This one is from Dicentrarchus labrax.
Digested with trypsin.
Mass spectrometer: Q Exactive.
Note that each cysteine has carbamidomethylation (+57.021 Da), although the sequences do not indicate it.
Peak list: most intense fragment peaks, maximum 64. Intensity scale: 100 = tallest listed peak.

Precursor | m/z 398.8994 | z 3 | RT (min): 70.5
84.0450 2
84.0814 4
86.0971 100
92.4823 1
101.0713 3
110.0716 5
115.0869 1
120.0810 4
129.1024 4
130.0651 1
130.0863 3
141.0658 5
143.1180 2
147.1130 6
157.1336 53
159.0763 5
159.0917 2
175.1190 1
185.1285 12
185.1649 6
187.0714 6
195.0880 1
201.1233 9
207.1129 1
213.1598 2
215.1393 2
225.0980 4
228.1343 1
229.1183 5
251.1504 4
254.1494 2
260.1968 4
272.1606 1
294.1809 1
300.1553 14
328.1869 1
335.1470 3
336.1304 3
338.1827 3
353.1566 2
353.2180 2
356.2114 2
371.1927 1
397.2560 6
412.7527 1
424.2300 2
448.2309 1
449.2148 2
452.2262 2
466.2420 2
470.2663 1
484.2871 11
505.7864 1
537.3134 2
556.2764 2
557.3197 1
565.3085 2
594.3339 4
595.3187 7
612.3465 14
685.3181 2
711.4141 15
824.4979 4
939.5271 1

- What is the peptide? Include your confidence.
  1. ALADLVQSHLK, 99%

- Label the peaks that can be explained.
  y1 +K = 147.1130, y2 +L = 260.1968, y3 +H = 397.2560, y4 +S = 484.2871, y5 +Q = 612.3465, y6++ +V = 356.2114, y7 +L = 824.4979, y7++ = 412.7527, y8 +D = 939.5271, y8++ = 470.2663, y9++ +A = 505.7864, b2 +AL = 185.1285, b4 +AD = 371.1927, y1-H2O = 129.1024, y1-NH3 = 130.0863, y5-H2O = 594.3339, y5-NH3 = 595.3187, a2 = 157.1336, int AD-CO = 159.0763, int LV-CO = 185.1649, int AD = 187.0714, int DL-CO = 201.1233, int LV = 213.1598, int SH = 225.0980, int VQ = 228.1343, int DL = 229.1183, int HL = 251.1504, int LAD = 300.1553, int DLV = 328.1869, int QSH-H2O = 335.1470, int SHL = 338.1827, int QSH = 353.1566, int VQSH = 452.2262, int QSHL = 466.2420, imm(Q-NH3) = 84.0450, imm(K-NH3) = 84.0814, imm(L/I) = 86.0971, imm(Q) = 101.0713, imm(H) = 110.0716

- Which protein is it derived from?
  Ferrochelatase (fech, A0A8P4KBL2), residues 377 to 387.

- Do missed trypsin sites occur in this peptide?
  It has none.

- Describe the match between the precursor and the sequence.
  The calculated value is m/z 398.8996, and the resulting error is -0.4 ppm.